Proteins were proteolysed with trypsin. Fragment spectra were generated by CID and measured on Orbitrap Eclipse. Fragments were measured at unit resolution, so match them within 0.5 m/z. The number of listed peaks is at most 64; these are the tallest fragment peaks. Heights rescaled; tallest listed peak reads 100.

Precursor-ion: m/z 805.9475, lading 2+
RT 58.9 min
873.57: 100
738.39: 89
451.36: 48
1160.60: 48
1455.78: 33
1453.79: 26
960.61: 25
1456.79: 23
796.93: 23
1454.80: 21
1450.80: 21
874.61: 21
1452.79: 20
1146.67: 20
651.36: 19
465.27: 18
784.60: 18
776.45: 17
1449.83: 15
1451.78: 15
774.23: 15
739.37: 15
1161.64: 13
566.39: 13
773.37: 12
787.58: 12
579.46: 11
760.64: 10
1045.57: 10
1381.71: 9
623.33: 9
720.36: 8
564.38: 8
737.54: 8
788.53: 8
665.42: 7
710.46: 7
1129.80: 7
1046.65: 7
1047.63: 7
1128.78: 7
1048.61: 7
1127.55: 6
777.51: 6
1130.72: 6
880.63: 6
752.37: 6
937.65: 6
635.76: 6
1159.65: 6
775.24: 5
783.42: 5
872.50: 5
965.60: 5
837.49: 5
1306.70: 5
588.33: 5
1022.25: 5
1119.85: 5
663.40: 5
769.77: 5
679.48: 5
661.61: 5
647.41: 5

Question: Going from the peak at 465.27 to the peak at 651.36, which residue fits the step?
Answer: Gap: 186.09 | Match: tryptophan (W) | Residue mass: 186.08

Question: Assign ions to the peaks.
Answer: 451.36 y1; 566.39 y2; 679.48 y3; 776.45 y4; 873.57 y5; 960.61 y6; 1146.67 y7; 465.27 b1; 651.36 b2; 738.39 b3; 1045.57 b6; 1160.60 b7; 1128.78 y7-H2O; 720.36 b3-H2O; 623.33 a2; 710.46 a3; 796.93 precursor-H2O^2+; 739.37 b3 isotope; 777.51 y4 isotope; 874.61 y5 isotope; 1046.65 b6 isotope; 1161.64 b7 isotope

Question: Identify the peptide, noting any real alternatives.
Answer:
#1 (tmtpro)-C(cam)WSPPLDK(tmtpro) (confidence 99%)

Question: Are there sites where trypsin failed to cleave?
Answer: There are none.